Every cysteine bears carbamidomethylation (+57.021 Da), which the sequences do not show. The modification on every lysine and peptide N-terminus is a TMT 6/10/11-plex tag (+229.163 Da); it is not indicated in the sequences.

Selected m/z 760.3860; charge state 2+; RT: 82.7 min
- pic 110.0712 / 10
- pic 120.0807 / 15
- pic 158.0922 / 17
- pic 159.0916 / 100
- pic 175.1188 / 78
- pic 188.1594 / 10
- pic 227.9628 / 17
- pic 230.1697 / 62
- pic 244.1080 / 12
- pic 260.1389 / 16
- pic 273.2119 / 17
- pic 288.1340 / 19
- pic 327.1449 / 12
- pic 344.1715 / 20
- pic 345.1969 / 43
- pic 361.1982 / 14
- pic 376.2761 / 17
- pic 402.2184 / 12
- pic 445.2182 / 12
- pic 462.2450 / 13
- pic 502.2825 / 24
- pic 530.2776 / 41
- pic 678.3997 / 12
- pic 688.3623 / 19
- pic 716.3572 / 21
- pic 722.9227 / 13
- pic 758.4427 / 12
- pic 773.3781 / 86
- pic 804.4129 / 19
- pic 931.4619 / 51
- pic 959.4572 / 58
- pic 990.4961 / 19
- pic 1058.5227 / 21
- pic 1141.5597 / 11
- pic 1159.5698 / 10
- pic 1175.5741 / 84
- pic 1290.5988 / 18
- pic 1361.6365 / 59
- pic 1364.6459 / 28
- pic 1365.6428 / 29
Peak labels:
175.12 → y1
361.20 → y2
462.25 → y3
804.41 → y6
990.50 → y7
1175.57 → y9
345.20 → b1
402.22 → b2
530.28 → b3
716.36 → b4
773.38 → b5
959.46 → b6
1058.52 → b7
1159.57 → b8
158.09 → y1-NH3
344.17 → y2-NH3
445.22 → y3-NH3
1141.56 → b8-H2O
502.28 → a3
688.36 → a4
931.46 → a6
244.11 → WG internal
260.14 → TW-CO internal
288.13 → TW internal
159.09 → imm(W)
230.17 → tag ion
Proposed sequence: DGQWGWVTWR [0.99]
Mods: only the fixed ones | Theoretical neutral mass: 1518.7571 Da | Precursor error: +0.2 ppm | Cleavages seen: 9 of 9

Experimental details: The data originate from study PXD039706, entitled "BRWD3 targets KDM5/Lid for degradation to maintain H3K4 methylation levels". Sample from Drosophila melanogaster. The sample: material: embryos; time: 18-24 h after egg laying; extract: anti-HA immunoprecipitation; mixed conditions: BRWD3-HA IP and Oregon-R control IP, 3 replicates each. For digestion, trypsin was used. The peptide ions were fragmented by HCD; the mass spectrometer was Orbitrap Fusion.